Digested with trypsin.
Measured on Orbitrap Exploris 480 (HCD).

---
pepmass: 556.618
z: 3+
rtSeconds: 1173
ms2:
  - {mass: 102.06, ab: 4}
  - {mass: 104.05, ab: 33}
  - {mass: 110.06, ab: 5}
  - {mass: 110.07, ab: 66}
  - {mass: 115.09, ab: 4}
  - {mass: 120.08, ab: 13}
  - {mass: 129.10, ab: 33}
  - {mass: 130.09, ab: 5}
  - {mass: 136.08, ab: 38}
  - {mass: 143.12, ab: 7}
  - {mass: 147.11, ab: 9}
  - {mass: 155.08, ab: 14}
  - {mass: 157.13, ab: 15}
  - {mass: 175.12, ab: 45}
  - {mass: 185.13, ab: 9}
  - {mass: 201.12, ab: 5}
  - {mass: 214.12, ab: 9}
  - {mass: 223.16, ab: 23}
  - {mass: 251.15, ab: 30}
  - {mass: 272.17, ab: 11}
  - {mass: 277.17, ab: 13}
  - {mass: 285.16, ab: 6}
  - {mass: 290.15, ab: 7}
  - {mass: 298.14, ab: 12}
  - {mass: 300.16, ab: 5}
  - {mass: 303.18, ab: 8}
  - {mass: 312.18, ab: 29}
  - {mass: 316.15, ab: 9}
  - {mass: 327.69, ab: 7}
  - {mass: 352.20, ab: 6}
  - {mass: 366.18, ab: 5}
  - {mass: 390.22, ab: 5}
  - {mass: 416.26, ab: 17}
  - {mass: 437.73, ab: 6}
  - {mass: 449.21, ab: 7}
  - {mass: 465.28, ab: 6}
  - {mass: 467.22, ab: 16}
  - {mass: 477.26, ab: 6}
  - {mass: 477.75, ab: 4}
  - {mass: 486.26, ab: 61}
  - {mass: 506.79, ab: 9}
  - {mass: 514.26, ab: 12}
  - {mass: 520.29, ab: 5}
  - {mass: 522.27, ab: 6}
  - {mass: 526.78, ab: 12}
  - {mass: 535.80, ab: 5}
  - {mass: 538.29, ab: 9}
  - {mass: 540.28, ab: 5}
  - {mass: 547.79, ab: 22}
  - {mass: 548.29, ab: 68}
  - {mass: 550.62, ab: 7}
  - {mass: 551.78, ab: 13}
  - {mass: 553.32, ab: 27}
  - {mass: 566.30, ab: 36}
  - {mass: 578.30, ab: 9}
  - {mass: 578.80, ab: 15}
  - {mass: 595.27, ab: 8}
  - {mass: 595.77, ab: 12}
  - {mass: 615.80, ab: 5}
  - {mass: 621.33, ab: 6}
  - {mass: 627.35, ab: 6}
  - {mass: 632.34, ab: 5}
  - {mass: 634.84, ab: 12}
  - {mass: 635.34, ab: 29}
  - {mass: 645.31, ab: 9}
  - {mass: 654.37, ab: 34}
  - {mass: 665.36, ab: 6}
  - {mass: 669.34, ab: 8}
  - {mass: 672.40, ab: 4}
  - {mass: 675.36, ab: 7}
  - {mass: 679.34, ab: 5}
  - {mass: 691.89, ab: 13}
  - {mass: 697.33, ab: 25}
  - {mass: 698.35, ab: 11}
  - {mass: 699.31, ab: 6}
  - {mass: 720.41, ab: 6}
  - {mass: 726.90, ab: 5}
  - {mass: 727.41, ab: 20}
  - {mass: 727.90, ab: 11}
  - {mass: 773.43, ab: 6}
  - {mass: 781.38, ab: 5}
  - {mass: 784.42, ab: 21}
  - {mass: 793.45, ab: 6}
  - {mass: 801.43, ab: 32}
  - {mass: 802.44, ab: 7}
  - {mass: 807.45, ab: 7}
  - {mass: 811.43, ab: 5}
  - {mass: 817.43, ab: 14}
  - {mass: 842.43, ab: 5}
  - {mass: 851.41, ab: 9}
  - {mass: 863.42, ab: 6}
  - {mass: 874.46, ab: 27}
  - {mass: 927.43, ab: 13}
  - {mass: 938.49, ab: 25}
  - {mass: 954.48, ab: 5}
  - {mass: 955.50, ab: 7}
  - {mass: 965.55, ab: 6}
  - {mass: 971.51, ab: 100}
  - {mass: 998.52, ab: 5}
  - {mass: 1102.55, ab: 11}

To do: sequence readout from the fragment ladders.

Precursor m/z 556.618, charge 3+, neutral mass 1666.832 Da.

y series from the C-terminal end, starting value H2O + H+ (19.018):
y1 175.12: +156.10 = R
y2 303.18: +128.06 = Q
y3 416.26: +113.08 = L/I
y4 553.32: +137.06 = H
y5 654.37: +101.05 = T
y6 817.43: +163.06 = Y
y7 874.46: +57.03 = G
y8 971.51: +97.05 = P
y9 1102.55: +131.04 = M
Remainder from the last y ion to MH+: 565.29 = an unassigned stretch

b fragments, read from the N-terminus, starting with one proton (1.007):
b2 251.15: +250.14 = possibly H + L/I (order not shown)
b3 366.18: +115.03 = D
b4 467.22: +101.04 = T
b5 566.30: +99.08 = V
b6 697.33: +131.03 = M
b8 851.41: +154.08 = possibly G + P (order not shown)

These steps get as far as [250.14]DTVMPGYTHLQR, leaving the gaps open. Leu and Ile weigh the same, so both are written L.

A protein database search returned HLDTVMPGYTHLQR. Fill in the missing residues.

250.14 = HL (calculated 250.143)
Whole peptide: calculated 1666.825 Da, measured 1666.832.

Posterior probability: 0.99
Peak labels: 971.51: y8, 548.29: b5-H2O, 110.07: imm(H), 486.26: y8²⁺, 175.12: y1, 136.08: imm(Y), 566.30: b5, 654.37: y5, 104.05: imm(M), 251.15: b2, 874.46: y7, 553.32: y4, 697.33: b6, 223.16: a2, 416.26: y3, 467.22: b4, 155.08: internal PG, 817.43: y6, 551.78: y9²⁺, 277.17: y4²⁺, 298.14: internal DTV-H2O, 1102.55: y9, 316.15: internal DTV, 851.41: b8, 303.18: y2, 669.34: a6, 449.21: b4-H2O, 550.62: precursor-H2O³⁺, 327.69: y5²⁺, 477.26: y8-H2O²⁺, 437.73: y7²⁺, 352.20: internal THL, 954.48: y8-NH3, 201.12: internal TV, 366.18: b3, 477.75: y8-NH3²⁺